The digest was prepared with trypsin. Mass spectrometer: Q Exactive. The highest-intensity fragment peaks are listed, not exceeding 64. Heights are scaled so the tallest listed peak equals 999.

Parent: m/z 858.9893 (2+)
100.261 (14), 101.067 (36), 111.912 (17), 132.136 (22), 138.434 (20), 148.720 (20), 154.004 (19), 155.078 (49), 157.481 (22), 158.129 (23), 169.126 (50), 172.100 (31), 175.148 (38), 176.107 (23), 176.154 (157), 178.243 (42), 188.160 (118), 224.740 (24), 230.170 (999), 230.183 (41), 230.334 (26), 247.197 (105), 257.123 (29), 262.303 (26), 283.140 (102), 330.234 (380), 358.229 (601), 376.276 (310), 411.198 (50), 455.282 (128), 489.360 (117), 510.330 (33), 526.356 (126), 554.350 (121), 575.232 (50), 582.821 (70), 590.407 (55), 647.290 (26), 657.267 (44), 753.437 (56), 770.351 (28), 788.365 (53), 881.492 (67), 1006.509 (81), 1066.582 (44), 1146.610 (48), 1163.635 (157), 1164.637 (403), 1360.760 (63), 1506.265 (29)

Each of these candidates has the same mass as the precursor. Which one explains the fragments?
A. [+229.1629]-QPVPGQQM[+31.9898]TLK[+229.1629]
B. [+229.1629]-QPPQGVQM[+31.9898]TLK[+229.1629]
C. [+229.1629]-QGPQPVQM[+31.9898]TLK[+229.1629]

[+229.1629]-QPVPGQQM[+31.9898]TLK[+229.1629] (A). b and y ions matched to peaks: 10 for A, 7 for B and 6 for C.

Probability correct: 0.90
Fragment annotation: y1 (376.276) | y2 (489.360) | y3 (590.407) | y4 (753.437) | y5 (881.492) | y7 (1066.582) | y8 (1163.635) | b1 (358.229) | b2 (455.282) | b3 (554.350) | y8-NH3 (1146.610) | a1 (330.234) | a3 (526.356) | int. QQ (257.123) | int. PGQ (283.140) | int. PGQQ (411.198) | whole tag (230.170)